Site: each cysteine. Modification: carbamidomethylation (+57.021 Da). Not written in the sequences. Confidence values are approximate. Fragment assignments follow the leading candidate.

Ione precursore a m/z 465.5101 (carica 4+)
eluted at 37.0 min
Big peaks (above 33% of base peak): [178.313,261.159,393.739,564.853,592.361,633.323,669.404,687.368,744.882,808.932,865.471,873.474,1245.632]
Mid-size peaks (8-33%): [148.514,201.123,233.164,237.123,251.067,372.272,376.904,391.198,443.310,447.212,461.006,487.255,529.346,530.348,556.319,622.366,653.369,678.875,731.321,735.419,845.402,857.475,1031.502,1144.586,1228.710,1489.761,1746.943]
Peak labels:
564.853,y10^2+
376.904,y10^3+
622.366,y11^2+ +D
372.272,z3 +KLK
678.875,z12^2+
735.419,z13^2+ +L
873.474,z15^2+ +EF
487.255,b4
731.321,b6 +ED
391.198,c3 +PEF
633.323,c5 +LE
845.402,c7 +DP
1031.502,c9 +SV
1144.586,c10 +L
1245.632,c11 +T
687.368,c12^2+ +K
744.882,c13^2+ +D
808.932,c14^2+ +K
865.471,c15^2+ +L
1228.710,z11+1
1746.943,z15+1
461.006,p-18^4+
233.164,int(FL-28)
261.159,int(FL)
Suggested sequence: PEFLEDPSVLTKDKLK
Confidence: high, 99%
PTMs: none | Formula: C85H139N19O27 | Theoretical neutral mass: 1858.0088 Da | Backbone bonds with an ion: 13 of 15 | Protein: Lamina-associated polypeptide 2, isoform alpha (TMPO, P42166) | Position in protein: 2-17 | Neutral mass: 1858.011 Da | Residues whose order the peaks leave open: E2-F3, S8-V9

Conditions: Sample: Homo sapiens. Sarkosyl-insoluble Tau from frontal cortex grey matter; urea denaturation, TCEP/chloroacetamide, trypsin/Lys-C digestion, Sep-Pak cleanup; 90 min nanoLC on 25 cm EasySpray C18, Orbitrap Fusion Lumos DDA with CID or EThcD/HCD decision tree. Sample conditions: material: frontal cortex; clinical group: Alzheimer disease; extract: sarkosyl-insoluble Tau fraction. Digest: trypsin. The measurements used Orbitrap Fusion Lumos as the mass spectrometer and EThcD for fragmentation.